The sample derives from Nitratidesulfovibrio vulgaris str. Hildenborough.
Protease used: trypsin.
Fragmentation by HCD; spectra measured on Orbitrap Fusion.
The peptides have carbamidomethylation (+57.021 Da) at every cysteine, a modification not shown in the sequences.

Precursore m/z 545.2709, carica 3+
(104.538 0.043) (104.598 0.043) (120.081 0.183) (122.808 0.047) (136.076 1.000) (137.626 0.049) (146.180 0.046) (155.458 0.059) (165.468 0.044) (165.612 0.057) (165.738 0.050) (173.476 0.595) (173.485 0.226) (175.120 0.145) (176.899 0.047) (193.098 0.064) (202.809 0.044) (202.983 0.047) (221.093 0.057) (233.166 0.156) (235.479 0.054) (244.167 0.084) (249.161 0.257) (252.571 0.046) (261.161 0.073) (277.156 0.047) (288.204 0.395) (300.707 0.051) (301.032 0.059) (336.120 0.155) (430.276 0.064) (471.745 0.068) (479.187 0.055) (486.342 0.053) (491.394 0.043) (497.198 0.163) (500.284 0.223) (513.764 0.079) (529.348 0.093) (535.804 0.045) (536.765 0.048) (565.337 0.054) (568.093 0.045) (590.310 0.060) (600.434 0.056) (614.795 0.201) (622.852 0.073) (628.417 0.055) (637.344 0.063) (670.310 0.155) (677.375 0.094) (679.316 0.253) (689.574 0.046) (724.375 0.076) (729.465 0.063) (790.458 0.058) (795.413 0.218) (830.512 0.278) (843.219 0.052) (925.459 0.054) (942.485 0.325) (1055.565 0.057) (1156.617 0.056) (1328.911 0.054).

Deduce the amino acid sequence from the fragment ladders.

The precursor appears at m/z 545.2709 with charge 3+; its neutral mass is 1632.791 Da.

Reading the y ions from the C-terminus, with water plus a proton (19.018) as the start:
y1 175.120: +156.102 = R
y2 288.204: +113.084 = L/I
y4 500.284: +212.080 = possibly D + P (order not shown)
y5 637.344: +137.060 = H
y6 724.375: +87.031 = S
y7 795.413: +71.038 = A
y8 942.485: +147.072 = F
y9 1055.565: +113.080 = L/I
y10 1156.617: +101.052 = T
Delta (MH+ - last y): 477.18 = a gap (residues unknown)

The b series goes from the N-terminus, and its starting value is a proton (1.007):
b2 221.093: +220.086 = possibly G + Y (order not shown)
b3 336.120: +115.027 = D

Across the two ladders, b 336.120 to the complement of y 1156.617: 142.07 = a mass that would fit A + A

These steps get as far as <220.086>D<142.07>TLFASH<212.080>LR, leaving the gaps open. Leu and Ile weigh the same, so both are written L.

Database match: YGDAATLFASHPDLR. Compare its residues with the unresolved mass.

The gap of 220.086 is YG, calculated 220.085.
The gap of 142.07 is AA, calculated 142.074.
The gap of 212.080 is PD, calculated 212.080.
Calculated mass 1632.790 Da; observed 1632.791 Da.

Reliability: secure
Assigned peaks: 175.120 y1, 288.204 y2, 500.284 y4, 637.344 y5, 724.375 y6, 795.413 y7, 942.485 y8, 471.745 y8(2+), 1055.565 y9, 1156.617 y10, 221.093 b2, 336.120 b3, 925.459 y8-NH3, 193.098 a2, 233.166 internal LF-CO, 261.161 internal LF, 120.081 immonium F, 136.076 immonium Y